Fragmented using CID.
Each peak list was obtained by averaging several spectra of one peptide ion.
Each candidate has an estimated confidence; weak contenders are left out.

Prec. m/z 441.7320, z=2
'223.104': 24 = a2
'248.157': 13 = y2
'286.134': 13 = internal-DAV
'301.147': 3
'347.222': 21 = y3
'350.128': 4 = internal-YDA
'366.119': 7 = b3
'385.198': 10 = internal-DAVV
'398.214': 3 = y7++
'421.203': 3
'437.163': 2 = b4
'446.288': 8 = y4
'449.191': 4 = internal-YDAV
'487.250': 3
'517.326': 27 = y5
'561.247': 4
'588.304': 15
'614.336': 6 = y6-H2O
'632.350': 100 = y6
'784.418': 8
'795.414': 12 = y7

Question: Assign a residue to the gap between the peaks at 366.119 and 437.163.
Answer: That is a gap of 71.044, so it matches alanine (A) (residue mass 71.037).

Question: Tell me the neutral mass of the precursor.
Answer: 881.449 Da, i.e. (m/z − 1.00728) × 2.

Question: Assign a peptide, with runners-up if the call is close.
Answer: SYDAVVTK
Estimated confidence: 0.99

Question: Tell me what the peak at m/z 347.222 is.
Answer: At m/z 347.222 the ion is y3, which denotes the last 3 residues (VTK), charge 1+.

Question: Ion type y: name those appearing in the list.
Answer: y2, y3, y4, y5, y6 and y7.

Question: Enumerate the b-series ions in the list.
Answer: b3 and b4.

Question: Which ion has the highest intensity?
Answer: Assignment for m/z 632.350: y6, i.e. the last 6 residues (DAVVTK), charge 1+.